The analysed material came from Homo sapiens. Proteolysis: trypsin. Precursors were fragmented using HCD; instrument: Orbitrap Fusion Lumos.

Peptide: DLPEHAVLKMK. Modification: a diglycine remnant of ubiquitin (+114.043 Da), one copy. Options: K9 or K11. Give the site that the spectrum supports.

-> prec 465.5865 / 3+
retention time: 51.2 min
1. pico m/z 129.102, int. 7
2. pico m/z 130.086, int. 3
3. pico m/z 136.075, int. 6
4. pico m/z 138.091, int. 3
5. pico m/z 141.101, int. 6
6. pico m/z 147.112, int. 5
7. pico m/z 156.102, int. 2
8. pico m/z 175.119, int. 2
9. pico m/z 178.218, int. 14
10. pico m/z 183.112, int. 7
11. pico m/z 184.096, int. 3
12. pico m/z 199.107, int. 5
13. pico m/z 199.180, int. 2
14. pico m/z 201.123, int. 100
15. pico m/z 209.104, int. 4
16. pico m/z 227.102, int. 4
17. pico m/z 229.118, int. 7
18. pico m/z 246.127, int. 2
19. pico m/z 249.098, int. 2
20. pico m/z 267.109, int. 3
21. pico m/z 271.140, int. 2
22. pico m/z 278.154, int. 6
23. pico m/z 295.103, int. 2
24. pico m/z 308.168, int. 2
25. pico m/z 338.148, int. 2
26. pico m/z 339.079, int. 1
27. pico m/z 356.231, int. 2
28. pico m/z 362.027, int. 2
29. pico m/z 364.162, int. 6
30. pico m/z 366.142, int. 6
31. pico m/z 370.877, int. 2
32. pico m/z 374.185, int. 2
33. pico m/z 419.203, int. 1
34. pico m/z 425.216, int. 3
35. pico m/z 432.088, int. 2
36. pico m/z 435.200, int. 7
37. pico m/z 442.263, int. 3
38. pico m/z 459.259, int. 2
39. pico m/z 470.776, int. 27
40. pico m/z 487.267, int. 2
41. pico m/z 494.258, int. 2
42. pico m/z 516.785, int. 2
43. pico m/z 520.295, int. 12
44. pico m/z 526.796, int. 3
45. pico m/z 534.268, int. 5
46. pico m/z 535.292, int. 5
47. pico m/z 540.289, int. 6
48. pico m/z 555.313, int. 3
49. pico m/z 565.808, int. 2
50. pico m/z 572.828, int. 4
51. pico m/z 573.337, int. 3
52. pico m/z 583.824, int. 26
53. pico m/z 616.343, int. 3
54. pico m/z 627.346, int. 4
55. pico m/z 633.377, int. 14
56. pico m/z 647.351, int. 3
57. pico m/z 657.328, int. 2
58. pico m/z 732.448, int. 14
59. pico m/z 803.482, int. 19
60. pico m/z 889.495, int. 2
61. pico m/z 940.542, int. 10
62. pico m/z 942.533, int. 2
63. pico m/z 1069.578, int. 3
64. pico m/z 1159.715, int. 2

Position of the modification: K9. Written out: DLPEHAVLK(gg)MK. Compatible with y(1) at 147.112 and y(2) at 278.154: K9. Not compatible: K11.

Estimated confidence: 0.99
Annotated peaks:
| m/z | ion |
|---|---|
| 201.12 | a(2) |
| 470.78 | y(7)^2 |
| 583.82 | y(9)^2 |
| 803.48 | y(6) |
| 633.38 | y(4) |
| 732.45 | y(5) |
| 520.30 | y(3) |
| 940.54 | y(7) |
| 435.20 | PEHA internal |
| 129.10 | y(1)-H2O |
| 229.12 | b(2) |
| 364.16 | PEH internal |
| 278.15 | y(2) |
| 199.11 | PE-CO internal |
| 534.27 | PEHAV internal |
| 147.11 | y(1) |
| 535.29 | y(8)^2 |
| 209.10 | HA internal |
| 227.10 | PE internal |
| 267.11 | EH internal |
| 130.09 | y(1)-NH3 |
| 647.35 | PEHAVL internal |
| 616.34 | y(4)-NH3 |
| 1069.58 | y(8) |
| 249.10 | EH-H2O internal |
| 374.19 | K(gg)M internal |
| 487.27 | LK(gg)M internal |
| 356.23 | LK(gg) internal |
| 338.15 | EHA internal |